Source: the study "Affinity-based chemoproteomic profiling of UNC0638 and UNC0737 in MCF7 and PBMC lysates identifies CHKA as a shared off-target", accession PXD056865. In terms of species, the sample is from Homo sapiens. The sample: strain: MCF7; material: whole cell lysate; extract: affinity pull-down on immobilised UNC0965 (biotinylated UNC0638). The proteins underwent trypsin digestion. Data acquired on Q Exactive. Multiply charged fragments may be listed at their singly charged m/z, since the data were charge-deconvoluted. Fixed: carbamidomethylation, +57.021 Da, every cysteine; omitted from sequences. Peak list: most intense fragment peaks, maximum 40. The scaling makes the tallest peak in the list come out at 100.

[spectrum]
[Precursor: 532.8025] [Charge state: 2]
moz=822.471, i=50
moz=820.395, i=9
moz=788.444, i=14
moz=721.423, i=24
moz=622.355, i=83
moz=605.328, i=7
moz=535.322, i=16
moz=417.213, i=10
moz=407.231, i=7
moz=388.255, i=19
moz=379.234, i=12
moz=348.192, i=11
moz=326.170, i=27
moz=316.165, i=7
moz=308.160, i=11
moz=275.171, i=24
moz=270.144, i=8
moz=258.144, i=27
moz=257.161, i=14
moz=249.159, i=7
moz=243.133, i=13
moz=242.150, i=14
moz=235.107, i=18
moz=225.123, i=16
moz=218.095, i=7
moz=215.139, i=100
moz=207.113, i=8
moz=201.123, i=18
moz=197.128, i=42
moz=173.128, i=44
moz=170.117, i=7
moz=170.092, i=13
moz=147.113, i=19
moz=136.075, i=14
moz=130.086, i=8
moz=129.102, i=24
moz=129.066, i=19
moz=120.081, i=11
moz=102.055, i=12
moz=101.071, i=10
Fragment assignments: 147.11 = y1 +K; 275.17 = y2 +Q; 388.26 = y3 +L; 535.32 = y4 +F; 622.36 = y5 +S; 721.42 = y6 +V; 822.47 = y7 +T; 243.13 = b2 +EI; 129.10 = y1-H2O; 130.09 = y1-NH3; 257.16 = y2-H2O; 258.14 = y2-NH3; 605.33 = y5-NH3; 225.12 = b2-H2O; 326.17 = b3-H2O; 102.06 = a1; 215.14 = a2; 173.13 = internal TV-CO; 201.12 = internal TV; 207.11 = internal SF-CO; 235.11 = internal SF; 242.15 = internal LQ; 348.19 = internal SFL; 101.07 = immonium Q; 120.08 = immonium F
Best candidate: EITVSFLQK
Match probability: 0.99
Molecular formula: C49H81N11O15; Calculated mass: 1063.5914 Da; From protein: Hyaluronan mediated motility receptor (HMMR, O75330); Residues: 528-536; Taxon: Homo sapiens; Order not fixed by the main ion series: E1-I2